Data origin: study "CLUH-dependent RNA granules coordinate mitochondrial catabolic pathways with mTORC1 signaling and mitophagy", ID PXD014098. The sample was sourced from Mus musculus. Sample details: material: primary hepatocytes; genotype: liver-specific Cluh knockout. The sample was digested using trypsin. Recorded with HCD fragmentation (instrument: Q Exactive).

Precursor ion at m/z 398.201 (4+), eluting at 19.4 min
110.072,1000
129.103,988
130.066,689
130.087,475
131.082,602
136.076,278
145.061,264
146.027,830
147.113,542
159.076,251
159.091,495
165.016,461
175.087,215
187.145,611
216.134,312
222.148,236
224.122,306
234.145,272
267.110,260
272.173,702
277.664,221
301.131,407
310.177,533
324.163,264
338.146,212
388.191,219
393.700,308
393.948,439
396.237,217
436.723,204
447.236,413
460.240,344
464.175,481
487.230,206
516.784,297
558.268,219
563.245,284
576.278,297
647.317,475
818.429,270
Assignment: RKWEQSGAAEHYK, 0.99
Modifications: none | Chemical formula: C70H104N22O21 | Intensity explained: 53% | From protein: H-2 class I histocompatibility antigen, D-B alpha chain (H2-D1, P01899) | Taxon: Mus musculus | Precursor neutral mass: 1588.775 Da
Fragment ions: 110.07 -> immonium H, 129.10 -> y1-H2O, 147.11 -> y1, 310.18 -> y2, 159.09 -> immonium W, 130.09 -> y1-NH3, 647.32 -> y5, 393.95 -> parent-NH3++++, 447.24 -> y3, 301.13 -> int. HY, 393.70 -> parent-H2O++++, 224.12 -> y3++, 576.28 -> y4, 136.08 -> immonium Y, 324.16 -> y5++, 145.06 -> int. SG, 267.11 -> int. EH, 388.19 -> y7++, 558.27 -> y4-H2O, 338.15 -> int. AEH, 436.72 -> b7++